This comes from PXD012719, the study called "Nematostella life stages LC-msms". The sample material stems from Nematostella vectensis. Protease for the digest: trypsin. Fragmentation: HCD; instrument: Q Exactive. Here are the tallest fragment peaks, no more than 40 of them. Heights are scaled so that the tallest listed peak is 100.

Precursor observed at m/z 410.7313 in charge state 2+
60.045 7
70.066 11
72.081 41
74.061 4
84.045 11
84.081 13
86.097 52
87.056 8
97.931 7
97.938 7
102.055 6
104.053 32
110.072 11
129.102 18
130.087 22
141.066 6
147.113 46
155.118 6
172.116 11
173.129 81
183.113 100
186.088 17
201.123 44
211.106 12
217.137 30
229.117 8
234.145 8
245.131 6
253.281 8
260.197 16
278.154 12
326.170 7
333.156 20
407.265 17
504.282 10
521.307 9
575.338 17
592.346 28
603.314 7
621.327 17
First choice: EVANFLK
Confidence: near certain, 99%
Modifications: none; Molecular formula: C38H61N9O11; Calculated monoisotopic mass: 819.4491 Da; Explained intensity: 48%; Neutral mass: 819.448 Da; Stretches of unproven order: E1-V2
Peak labels: y1 (147.113), y2 (260.197), y3 (407.265), y4 (521.307), y5 (592.346), b2 (229.117), y1-H2O (129.102), y1-NH3 (130.087), y4-NH3 (504.282), b2-H2O (211.106), a1 (102.055), a2 (201.123), int. ANF (333.156), immonium V (72.081), immonium E-H2O (84.045), immonium K-NH3 (84.081), immonium L/I (86.097), immonium N (87.056)